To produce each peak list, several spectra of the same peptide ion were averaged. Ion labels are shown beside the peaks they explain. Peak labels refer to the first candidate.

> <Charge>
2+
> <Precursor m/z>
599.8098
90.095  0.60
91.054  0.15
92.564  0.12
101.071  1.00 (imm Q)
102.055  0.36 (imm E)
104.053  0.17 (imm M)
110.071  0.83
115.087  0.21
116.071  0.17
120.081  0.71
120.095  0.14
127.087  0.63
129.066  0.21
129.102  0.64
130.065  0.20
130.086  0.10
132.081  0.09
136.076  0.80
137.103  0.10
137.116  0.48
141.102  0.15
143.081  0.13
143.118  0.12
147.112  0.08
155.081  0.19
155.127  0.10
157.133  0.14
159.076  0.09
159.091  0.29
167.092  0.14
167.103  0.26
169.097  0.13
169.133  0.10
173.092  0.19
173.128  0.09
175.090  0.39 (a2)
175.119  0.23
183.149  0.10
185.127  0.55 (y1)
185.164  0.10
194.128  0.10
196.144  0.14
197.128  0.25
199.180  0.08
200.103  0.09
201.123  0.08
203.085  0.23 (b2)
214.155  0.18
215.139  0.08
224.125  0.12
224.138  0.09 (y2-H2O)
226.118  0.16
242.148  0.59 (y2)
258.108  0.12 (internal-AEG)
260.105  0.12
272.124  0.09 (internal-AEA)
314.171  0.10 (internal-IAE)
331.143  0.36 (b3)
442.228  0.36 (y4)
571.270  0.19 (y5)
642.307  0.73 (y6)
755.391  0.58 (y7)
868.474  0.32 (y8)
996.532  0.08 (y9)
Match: AMQLIAEAEGR(+10), confident, 99%
PTMs: a heavy SILAC label on R11; Chemical formula: C43[13C]6H85N11[15N]4O17S; Calculated mass: 1197.6051 Da; Explained intensity: 38%; From protein: Anthranilate synthase component 1 (trpE, P00895); Position in protein: 434-444

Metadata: This one is from Escherichia coli. Precursors were fragmented using HCD.